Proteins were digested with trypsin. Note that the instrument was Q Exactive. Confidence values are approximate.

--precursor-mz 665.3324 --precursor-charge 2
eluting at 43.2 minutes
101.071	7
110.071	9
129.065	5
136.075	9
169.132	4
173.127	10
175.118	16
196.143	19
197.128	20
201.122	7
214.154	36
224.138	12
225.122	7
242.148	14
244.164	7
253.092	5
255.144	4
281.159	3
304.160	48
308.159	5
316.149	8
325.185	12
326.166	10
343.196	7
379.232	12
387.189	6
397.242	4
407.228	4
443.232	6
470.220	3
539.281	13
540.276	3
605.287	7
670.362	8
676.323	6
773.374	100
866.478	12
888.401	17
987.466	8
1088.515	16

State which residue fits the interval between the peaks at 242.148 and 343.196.
The residue matching the gap of 101.048 is threonine (T), residue mass 101.048.

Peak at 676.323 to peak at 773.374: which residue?
The peaks are 97.051 apart, matching proline (P) with residue mass 97.053.

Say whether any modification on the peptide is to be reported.
Nope.

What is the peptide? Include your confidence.
QLTVDPASVDER
Probability correct: 0.99

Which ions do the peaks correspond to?
a1 = 101.071; internal-TV-CO = 173.127; y1 = 175.118; internal-TV = 201.122; a2 = 214.154; b2-H2O = 224.138; b2-NH3 = 225.122; b2 = 242.148; y2 = 304.160; internal-TVD = 316.149; b3-H2O = 325.185; b3-NH3 = 326.166; b3 = 343.196; y7²⁺ = 387.189; internal-PASVD = 470.220; b5-H2O = 539.281; y5 = 605.287; y6 = 676.323; y7 = 773.374; y8 = 888.401; y9 = 987.466; y10 = 1088.515

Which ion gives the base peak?
The annotation at m/z 773.374 is y7, which stands for the last 7 residues (PASVDER), charge 1+.

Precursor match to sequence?
Theoretical m/z 665.3359; mass error -5.2 ppm.